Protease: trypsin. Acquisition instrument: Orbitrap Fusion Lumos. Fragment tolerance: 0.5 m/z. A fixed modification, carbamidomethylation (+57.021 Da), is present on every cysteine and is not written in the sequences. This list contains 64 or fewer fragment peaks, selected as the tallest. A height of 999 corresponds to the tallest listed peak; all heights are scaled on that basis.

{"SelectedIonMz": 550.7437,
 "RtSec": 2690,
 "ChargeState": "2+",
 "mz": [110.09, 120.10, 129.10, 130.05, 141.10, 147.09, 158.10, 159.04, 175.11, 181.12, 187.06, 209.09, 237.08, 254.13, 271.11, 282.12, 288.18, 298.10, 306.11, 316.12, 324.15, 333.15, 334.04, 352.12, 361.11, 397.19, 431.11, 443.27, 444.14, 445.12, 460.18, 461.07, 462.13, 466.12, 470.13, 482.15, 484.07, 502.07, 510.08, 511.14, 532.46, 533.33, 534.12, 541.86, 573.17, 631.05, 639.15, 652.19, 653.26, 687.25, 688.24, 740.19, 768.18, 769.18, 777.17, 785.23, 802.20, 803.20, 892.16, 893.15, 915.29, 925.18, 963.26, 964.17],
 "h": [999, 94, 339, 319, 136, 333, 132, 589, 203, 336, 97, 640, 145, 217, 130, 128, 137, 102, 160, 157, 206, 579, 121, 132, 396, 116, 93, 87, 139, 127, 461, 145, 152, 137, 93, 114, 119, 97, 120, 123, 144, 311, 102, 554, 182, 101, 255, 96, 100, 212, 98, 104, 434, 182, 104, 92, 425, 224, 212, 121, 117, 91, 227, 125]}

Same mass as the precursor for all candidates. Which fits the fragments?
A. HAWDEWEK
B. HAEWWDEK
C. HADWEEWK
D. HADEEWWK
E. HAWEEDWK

Answer C: HADWEEWK. Matching b and y ions: 8 for A, 5 for B, 12 for C, 9 for D and 8 for E.

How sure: 99%
Peak annotations: 129.10 y1-18 | 147.09 y1 | 159.04 immonium W | 181.12 a2 | 209.09 b2 | 306.11 b3-18 | 316.12 y2-17 | 324.15 b3 | 333.15 y2 | 444.14 y3-18 | 462.13 y3 | 482.15 y7(2+) or a4 | 510.08 b4 | 541.86 parent-18(2+) | 573.17 y4-18 | 639.15 b5 | 768.18 b6 | 769.18 b6+i | 777.17 y5 | 892.16 y6 | 893.15 y6+i | 963.26 y7 | 964.17 y7+i